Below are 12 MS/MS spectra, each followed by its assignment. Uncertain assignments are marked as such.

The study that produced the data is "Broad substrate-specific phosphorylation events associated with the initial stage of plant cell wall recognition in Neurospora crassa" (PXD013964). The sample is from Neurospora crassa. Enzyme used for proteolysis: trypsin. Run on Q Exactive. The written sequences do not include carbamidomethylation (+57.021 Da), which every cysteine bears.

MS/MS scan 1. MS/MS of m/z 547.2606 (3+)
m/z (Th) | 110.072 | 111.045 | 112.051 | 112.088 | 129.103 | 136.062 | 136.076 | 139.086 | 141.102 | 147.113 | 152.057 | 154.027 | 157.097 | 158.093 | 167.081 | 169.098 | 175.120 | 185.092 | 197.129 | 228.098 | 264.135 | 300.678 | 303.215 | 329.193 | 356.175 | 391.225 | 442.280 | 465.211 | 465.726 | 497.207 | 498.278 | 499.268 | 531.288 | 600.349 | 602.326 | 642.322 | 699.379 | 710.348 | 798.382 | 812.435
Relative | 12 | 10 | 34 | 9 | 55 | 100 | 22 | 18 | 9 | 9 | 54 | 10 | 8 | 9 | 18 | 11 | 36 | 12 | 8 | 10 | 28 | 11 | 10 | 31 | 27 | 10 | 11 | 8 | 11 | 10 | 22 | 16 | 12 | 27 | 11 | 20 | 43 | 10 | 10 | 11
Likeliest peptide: SGT(+79.97)PSTTTKPAGPTTR
Confidence in the match: low
Lower-ranked matches: S(+79.97)GTPSTTTKPAGPTTR, very low; SGTPS(+79.97)TTTKPAGPTTR, very low
The doubt is over which residue is modified.
Fragment ions (first sequence):
R-NH3 immonium: 112.09
y(1)-NH3: 158.09
y(1): 175.12
b(3)-H3PO4: 228.10
y(5): 531.29
y(6): 602.33
y(7): 699.38

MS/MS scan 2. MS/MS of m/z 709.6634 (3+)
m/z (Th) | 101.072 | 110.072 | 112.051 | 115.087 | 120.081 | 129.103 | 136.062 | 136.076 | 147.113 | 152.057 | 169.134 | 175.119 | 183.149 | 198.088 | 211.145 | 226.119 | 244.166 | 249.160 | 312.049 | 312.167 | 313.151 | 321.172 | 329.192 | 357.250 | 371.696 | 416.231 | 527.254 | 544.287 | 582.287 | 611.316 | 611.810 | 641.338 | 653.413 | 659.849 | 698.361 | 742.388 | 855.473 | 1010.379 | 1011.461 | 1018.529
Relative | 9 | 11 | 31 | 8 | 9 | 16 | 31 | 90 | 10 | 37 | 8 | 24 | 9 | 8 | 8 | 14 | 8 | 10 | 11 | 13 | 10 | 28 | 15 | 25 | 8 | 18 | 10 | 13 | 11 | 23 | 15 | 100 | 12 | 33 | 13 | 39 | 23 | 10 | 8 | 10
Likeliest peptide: STGAS(+79.97)PVQSDVYITPQSPGR
Confidence in the match: moderate
Lower-ranked matches: S(+79.97)TGASPVQSDVYITPQSPGR, very low; ST(+79.97)GASPVQSDVYITPQSPGR, very low
The doubt is over which residue is modified.
Fragment ions (first sequence):
Q immonium: 101.07
Y immonium: 136.08
y(1): 175.12
internal PQ: 226.12
y(3)-NH3: 312.17
internal PQS: 313.15
y(6)++: 321.17
y(3): 329.19
y(7)++: 371.70
y(4): 416.23
y(5)-NH3: 527.25
y(5): 544.29
b(7)-H3PO4: 582.29
y(6): 641.34
y(7): 742.39
y(8): 855.47
b(10): 1010.38
b(11)-H3PO4: 1011.46
y(9): 1018.53

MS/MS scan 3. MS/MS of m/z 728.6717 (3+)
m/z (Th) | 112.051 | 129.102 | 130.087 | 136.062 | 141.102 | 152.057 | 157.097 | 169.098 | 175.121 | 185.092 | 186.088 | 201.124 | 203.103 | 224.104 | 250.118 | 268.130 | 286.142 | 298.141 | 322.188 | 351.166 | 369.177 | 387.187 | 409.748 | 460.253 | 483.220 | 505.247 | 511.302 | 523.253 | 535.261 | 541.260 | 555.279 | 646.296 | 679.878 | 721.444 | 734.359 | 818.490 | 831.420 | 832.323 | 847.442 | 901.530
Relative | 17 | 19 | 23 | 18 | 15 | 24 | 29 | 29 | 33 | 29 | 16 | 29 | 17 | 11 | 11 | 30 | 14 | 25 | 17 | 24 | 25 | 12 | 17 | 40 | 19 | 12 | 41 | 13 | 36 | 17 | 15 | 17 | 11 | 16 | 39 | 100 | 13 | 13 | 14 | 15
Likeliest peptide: TTPSTTPAPAEGQIAQGS(+79.97)SFR
Confidence in the match: low
Lower-ranked matches: TTPSTTPAPAEGQIAQGSS(+79.97)FR, low
The doubt is over which residue is modified.
Fragment ions (first sequence):
y(1): 175.12
b(2)-H2O: 185.09
b(2): 203.10
y(5)-H3PO4++: 268.13
internal TPS: 286.14
internal PAE: 298.14
y(2): 322.19
b(4)-H2O: 369.18
b(4): 387.19
internal PAEGQ: 483.22
internal PAPAEG: 523.25
y(5)-H3PO4: 535.26
internal PSTTPA: 555.28
y(7)-H3PO4: 734.36
y(7): 832.32
y(8)-H3PO4: 847.44

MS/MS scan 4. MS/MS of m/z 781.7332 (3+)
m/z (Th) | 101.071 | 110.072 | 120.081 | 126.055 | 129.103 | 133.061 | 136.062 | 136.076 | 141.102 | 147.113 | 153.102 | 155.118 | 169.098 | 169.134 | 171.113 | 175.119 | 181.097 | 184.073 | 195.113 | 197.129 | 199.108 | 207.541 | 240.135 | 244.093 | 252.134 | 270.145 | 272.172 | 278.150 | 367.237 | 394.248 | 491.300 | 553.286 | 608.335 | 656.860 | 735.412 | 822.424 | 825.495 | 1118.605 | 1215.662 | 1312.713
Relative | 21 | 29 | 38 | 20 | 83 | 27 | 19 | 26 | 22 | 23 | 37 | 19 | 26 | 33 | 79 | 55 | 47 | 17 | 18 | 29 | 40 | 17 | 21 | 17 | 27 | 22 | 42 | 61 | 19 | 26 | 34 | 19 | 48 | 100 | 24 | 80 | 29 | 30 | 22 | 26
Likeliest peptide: TPPVVAST(+79.97)PTPPPAKPTAPSHGR
Confidence in the match: low
Lower-ranked matches: TPPVVAS(+79.97)TPTPPPAKPTAPSHGR, very low; TPPVVASTPT(+79.97)PPPAKPTAPSHGR, very low
The doubt is over which residue is modified.
Fragment ions (first sequence):
H immonium: 110.07
internal PA-CO: 141.10
internal PA: 169.10
internal PV-CO: 169.13
a(2): 171.11
y(1): 175.12
b(2)-H2O: 181.10
internal PP: 195.11
internal PV: 197.13
b(2): 199.11
internal PTA-H2O: 252.13
internal PTA: 270.15
b(3)-H2O: 278.15
internal PVVA: 367.24
internal PPAK: 394.25
internal PPPAK: 491.30
y(5): 553.29
y(12)++: 608.34
y(13)++: 656.86
b(8)-H3PO4: 735.41
y(8): 822.42
y(11): 1118.61
y(12): 1215.66
y(13): 1312.71

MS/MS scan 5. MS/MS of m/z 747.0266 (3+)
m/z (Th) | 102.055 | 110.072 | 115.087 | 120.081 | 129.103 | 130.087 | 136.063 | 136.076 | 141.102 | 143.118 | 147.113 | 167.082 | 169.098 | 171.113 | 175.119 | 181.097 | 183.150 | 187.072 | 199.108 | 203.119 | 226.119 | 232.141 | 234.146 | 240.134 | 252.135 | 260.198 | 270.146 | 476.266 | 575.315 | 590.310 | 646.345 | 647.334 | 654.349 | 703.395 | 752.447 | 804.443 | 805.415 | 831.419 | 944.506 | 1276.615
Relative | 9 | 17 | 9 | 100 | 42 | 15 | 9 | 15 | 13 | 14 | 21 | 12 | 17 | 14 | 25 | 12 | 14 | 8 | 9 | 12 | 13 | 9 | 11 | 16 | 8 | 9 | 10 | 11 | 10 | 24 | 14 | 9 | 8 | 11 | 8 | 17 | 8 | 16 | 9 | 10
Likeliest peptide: ARSQS(+79.97)LTNDELLNAAGEELK
Confidence in the match: very low
Lower-ranked matches: ARS(+79.97)QSLTNDELLNAAGEELK, very low; ARSQSLT(+79.97)NDELLNAAGEELK, very low
The doubt is over which residue is modified.
Fragment ions (first sequence):
E immonium: 102.06
y(1)-H2O: 129.10
y(1)-NH3: 130.09
y(1): 147.11
y(2): 260.20
y(5): 575.32
y(6): 646.35
y(8): 831.42
y(9): 944.51

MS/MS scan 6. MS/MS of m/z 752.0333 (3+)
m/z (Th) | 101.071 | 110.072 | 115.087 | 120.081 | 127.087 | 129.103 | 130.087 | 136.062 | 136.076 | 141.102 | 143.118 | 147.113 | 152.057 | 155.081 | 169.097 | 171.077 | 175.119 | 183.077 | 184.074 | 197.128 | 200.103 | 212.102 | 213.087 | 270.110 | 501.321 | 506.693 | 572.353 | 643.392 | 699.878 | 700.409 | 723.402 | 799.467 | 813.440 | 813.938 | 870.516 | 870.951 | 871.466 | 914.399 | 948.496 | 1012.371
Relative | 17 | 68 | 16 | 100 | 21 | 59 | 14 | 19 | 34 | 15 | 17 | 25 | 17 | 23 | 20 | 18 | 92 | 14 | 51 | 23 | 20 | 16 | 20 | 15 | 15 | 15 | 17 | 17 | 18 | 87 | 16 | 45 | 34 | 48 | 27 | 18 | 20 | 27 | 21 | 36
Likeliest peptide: HYTTAS(+79.97)EAAITSAAVGAAAAALR
Confidence in the match: very low
Lower-ranked matches: HYTT(+79.97)ASEAAITSAAVGAAAAALR, very low; HYT(+79.97)TASEAAITSAAVGAAAAALR, very low; HY(+79.97)TTASEAAITSAAVGAAAAALR, very low
The doubt is over which residue is modified.
Fragment ions (first sequence):
H immonium: 110.07
Y immonium: 136.08
y(1): 175.12
internal GAA: 200.10
y(5): 501.32
b(9)++: 506.69
y(6): 572.35
y(7): 643.39
y(8): 700.41
y(9): 799.47
y(10): 870.52
b(9)-H3PO4: 914.40
b(9): 1012.37

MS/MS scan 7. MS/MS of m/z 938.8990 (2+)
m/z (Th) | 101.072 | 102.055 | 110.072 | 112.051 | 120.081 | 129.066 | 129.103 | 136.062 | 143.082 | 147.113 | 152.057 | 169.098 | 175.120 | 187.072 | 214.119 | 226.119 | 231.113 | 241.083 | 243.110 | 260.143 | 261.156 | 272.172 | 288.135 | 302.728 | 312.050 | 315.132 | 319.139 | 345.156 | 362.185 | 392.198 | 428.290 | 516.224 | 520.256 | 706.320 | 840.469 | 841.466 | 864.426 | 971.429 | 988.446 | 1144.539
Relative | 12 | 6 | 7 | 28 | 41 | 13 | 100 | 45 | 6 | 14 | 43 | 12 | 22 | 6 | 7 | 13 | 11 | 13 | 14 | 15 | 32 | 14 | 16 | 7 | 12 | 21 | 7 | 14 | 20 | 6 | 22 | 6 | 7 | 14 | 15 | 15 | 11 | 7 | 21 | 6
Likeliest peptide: GAGGFGSTGVGS(+79.97)GVGEQMKN
Confidence in the match: high
Theoretical neutral mass: 1875.7822 Da | Bonds covered: 6 of 19
Fragment ions:
a(2): 101.07
E immonium: 102.06
F immonium: 120.08
b(2): 129.07
internal GVG: 214.12
b(4): 243.11
y(2): 261.16
internal GEQ: 315.13
internal GGFG: 319.14
y(3): 392.20
b(7)-H2O: 516.22
y(4): 520.26
y(6): 706.32
y(10)-H3PO4: 988.45
y(12)-H3PO4: 1144.54

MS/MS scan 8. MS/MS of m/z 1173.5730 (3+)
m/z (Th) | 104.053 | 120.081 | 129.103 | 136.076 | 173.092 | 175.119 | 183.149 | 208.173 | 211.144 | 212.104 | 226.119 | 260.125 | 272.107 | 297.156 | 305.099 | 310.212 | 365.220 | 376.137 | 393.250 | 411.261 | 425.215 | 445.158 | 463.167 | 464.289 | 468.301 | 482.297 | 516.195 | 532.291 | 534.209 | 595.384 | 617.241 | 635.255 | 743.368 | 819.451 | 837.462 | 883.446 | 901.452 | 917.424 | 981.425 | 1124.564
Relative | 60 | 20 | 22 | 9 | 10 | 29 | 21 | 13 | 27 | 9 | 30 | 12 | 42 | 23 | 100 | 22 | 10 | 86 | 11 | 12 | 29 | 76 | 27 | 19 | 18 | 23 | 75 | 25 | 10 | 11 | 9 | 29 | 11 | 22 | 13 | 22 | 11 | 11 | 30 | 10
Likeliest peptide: (+42.01)-MMASATPIVTALPQAQSTVSPTAQLPANS(+79.97)PIM(+15.99)R
Confidence in the match: high
Theoretical neutral mass: 3517.7020 Da | Bonds covered: 8 of 32
Fragment ions:
M immonium: 104.05
internal AT: 173.09
y(1): 175.12
internal PI-CO: 183.15
internal PI: 211.14
internal PQ: 226.12
internal SAT: 260.13
internal PQA: 297.16
b(2): 305.10
internal PIV: 310.21
b(3): 376.14
internal TPIV: 411.26
internal PQAQ: 425.22
b(4)-H2O: 445.16
b(4): 463.17
internal PIVTA: 482.30
b(5)-H2O: 516.20
y(4): 532.29
b(5): 534.21
internal PIVTAL: 595.38
b(6)-H2O: 617.24
b(6): 635.26
y(8)-H3PO4: 883.45
y(8)-CH4SO: 917.42
y(8): 981.43

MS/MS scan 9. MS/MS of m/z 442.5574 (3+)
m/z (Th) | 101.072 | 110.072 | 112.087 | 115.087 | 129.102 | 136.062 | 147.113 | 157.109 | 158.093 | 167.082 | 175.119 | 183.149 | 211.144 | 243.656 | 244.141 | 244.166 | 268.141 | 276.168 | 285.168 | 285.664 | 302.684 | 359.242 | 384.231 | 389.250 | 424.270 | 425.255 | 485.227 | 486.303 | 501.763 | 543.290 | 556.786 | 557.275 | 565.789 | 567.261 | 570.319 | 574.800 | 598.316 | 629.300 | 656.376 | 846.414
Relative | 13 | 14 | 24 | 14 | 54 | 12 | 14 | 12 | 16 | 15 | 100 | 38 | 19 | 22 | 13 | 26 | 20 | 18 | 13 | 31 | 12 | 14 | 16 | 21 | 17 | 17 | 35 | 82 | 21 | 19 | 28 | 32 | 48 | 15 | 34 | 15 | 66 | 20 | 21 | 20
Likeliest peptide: RSTSS(+79.97)QLPITR
Confidence in the match: low
Lower-ranked matches: RSTS(+79.97)SQLPITR, very low; RST(+79.97)SSQLPITR, very low
The doubt is over which residue is modified.
Fragment ions (first sequence):
Q immonium: 101.07
R-NH3 immonium: 112.09
y(1)-H2O: 157.11
y(1)-NH3: 158.09
y(1): 175.12
y(4)++: 243.66
b(2): 244.14
y(2): 276.17
y(3): 389.25
y(4): 486.30
b(6)-H3PO4: 629.30

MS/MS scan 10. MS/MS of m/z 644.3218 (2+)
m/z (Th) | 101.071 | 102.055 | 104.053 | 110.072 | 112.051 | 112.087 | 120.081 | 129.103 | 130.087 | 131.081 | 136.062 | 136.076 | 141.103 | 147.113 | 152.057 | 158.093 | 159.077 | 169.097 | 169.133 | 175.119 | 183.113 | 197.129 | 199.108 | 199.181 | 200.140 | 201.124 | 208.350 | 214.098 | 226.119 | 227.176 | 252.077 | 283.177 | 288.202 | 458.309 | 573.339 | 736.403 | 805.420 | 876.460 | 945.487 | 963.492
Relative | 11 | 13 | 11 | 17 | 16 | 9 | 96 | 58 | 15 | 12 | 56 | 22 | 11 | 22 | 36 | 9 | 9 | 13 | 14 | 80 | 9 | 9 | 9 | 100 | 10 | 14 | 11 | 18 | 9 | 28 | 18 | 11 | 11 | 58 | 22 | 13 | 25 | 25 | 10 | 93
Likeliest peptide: ILSAS(+79.97)YDGLLR
Confidence in the match: very high
Theoretical neutral mass: 1286.6272 Da | Bonds covered: 6 of 10
Fragment ions:
R-NH3 immonium: 112.09
internal SA-CO: 131.08
Y immonium: 136.08
y(1)-NH3: 158.09
internal SA: 159.08
y(1): 175.12
internal LS-H2O: 183.11
a(2): 199.18
internal LS: 201.12
b(2): 227.18
y(2): 288.20
y(4): 458.31
y(5): 573.34
y(6): 736.40
y(7)-H3PO4: 805.42
y(8)-H3PO4: 876.46
y(9)-H3PO4: 963.49

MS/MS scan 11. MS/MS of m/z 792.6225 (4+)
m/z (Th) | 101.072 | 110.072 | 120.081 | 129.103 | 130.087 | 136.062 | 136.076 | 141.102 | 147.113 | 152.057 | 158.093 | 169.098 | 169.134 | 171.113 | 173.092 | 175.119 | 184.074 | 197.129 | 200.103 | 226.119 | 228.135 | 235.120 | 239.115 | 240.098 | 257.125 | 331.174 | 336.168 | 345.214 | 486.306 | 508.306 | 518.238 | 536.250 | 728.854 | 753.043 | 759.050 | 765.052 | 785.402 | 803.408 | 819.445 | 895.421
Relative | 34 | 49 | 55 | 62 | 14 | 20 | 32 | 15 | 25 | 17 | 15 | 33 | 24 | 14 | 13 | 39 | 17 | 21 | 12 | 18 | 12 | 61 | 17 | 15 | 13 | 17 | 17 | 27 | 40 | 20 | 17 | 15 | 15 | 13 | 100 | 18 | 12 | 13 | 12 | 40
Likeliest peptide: EAPHTPAVQQQPQQHQLGGQDHGATT(+79.97)PTK
Confidence in the match: low
Lower-ranked matches: EAPHTPAVQQQPQQHQLGGQDHGAT(+79.97)TPTK, very low
The doubt is over which residue is modified.
Fragment ions (first sequence):
Q immonium: 101.07
H immonium: 110.07
y(1)-H2O: 129.10
y(1)-NH3: 130.09
y(1): 147.11
a(2): 173.09
y(3): 345.21
b(5)-H2O: 518.24
b(5): 536.25
b(8)-H2O: 785.40
b(8): 803.41

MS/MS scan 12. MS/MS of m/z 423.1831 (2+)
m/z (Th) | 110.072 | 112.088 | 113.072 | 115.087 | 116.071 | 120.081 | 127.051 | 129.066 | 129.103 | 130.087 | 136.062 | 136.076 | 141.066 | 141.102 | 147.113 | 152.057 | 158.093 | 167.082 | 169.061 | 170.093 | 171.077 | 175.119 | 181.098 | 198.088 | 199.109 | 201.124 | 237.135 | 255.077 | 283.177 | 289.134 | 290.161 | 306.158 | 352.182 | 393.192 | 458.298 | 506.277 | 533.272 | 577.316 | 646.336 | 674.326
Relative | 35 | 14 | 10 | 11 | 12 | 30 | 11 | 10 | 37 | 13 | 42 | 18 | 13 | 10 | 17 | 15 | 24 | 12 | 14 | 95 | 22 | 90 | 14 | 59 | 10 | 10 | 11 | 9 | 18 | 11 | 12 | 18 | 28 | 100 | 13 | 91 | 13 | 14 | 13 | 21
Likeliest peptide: TS(+79.97)ALSMR
Confidence in the match: high
Lower-ranked matches: T(+79.97)SALSMR, very low
The doubt is over which residue is modified.
Theoretical neutral mass: 844.3514 Da | Bonds covered: 5 of 6
Fragment ions (first sequence):
R-NH3 immonium: 112.09
y(1)-NH3: 158.09
b(2)-H3PO4: 171.08
y(1): 175.12
y(2)-NH3: 289.13
y(2): 306.16
y(3): 393.19
y(4): 506.28
y(5): 577.32
y(6)-H3PO4: 646.34